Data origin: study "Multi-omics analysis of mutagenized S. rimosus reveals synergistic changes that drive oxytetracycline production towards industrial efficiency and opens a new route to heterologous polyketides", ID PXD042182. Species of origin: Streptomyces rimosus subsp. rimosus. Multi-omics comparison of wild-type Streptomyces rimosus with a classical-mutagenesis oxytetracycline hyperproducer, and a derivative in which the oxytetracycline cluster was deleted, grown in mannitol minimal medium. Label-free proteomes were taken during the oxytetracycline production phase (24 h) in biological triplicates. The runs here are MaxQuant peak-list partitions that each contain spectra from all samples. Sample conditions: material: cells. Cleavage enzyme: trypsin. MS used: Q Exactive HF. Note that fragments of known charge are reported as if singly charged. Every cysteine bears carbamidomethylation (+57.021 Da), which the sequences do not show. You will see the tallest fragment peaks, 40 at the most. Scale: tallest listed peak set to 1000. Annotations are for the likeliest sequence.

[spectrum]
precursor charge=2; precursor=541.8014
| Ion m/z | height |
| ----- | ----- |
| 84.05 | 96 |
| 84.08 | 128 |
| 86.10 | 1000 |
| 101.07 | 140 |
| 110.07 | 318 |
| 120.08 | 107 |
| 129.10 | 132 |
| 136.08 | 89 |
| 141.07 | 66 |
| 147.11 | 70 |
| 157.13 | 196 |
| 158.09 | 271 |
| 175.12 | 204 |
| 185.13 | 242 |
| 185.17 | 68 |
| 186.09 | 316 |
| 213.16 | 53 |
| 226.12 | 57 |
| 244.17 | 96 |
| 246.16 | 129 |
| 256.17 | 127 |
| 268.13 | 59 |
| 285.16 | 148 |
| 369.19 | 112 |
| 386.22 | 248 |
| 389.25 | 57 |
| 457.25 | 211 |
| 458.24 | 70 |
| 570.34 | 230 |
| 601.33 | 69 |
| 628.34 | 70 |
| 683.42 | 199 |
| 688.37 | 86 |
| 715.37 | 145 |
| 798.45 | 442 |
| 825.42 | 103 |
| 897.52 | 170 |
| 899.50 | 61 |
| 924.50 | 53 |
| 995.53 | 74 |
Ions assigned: 175.12 = y_1 +R, 386.22 = y_4 +PGG, 457.25 = y_5 +A, 570.34 = y_6 +L, 683.42 = y_7 +L, 798.45 = y_8 +D, 897.52 = y_9 +V, 186.09 = b_2 +NA, 285.16 = b_3 +V, 369.19 = y_4-17, 268.13 = b_3-17, 158.09 = a_2, 157.13 = internal LA-28, 185.13 = internal LA, 226.12 = internal APG, 86.10 = imm(L/I)
Leading candidate: NAVDLLAPGGR
How sure: high
Modified residues: none
Elemental formula: C46H79N15O15
Theoretical neutral mass: 1081.5880 Da
Mass error: +0.2 ppm
Share of listed intensity explained: 63%
Protein's organism: Streptomyces rimosus
Measured neutral mass: 1081.588 Da
Order not shown by the fragments: N1-A2, P8-G10